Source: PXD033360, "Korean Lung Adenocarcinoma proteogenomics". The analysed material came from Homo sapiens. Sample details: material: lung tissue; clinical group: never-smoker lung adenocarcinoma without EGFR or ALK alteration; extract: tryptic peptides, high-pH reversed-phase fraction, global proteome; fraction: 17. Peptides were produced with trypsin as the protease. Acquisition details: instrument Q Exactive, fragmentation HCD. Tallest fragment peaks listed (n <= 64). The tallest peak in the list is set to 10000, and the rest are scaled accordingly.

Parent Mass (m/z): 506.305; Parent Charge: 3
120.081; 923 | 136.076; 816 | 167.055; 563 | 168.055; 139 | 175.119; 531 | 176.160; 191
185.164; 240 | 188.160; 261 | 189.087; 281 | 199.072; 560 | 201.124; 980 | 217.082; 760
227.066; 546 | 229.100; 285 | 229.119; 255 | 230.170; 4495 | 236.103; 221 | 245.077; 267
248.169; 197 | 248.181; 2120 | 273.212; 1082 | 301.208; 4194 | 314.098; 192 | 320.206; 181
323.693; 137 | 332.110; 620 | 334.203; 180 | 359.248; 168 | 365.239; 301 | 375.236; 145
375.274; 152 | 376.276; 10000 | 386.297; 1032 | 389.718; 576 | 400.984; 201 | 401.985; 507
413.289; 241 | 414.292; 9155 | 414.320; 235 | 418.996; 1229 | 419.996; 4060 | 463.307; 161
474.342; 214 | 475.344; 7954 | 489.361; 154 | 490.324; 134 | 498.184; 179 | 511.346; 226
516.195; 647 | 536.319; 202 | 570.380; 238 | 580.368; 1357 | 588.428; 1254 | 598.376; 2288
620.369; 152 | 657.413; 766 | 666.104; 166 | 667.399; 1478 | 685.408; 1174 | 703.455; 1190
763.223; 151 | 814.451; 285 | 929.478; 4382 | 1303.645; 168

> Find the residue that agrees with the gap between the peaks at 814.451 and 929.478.
The gap equals 115.027 and corresponds to aspartate (D), which has a residue mass of 115.027.

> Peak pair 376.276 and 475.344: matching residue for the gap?
The difference is 99.068, which corresponds to valine (V), residue mass 99.068.

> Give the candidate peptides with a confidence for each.
[+229.1629]-ALPSSEDLVK[+229.1629]
Probability correct: 99%

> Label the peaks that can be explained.
376.276 (y1), 414.292 (b2), 475.344 (y2), 230.170 (intact tag), 929.478 (b7), 301.208 (b1), 598.376 (b4), 667.399 (b5-H2O), 580.368 (b4-H2O), 588.428 (y3), 703.455 (y4), 685.408 (b5), 273.212 (a1), 386.297 (a2), 201.124 (internal-DL-CO), 657.413 (a5), 217.082 (internal-SE), 516.195 (internal-PSSED), 332.110 (internal-SED), 199.072 (internal-SE-H2O), 227.066 (internal-ED-H2O), 814.451 (b6), 189.087 (internal-SE-CO), 245.077 (internal-ED), 229.119 (internal-DL), 570.380 (a4), 511.346 (b3), 314.098 (internal-SED-H2O), 359.248 (y1-NH3)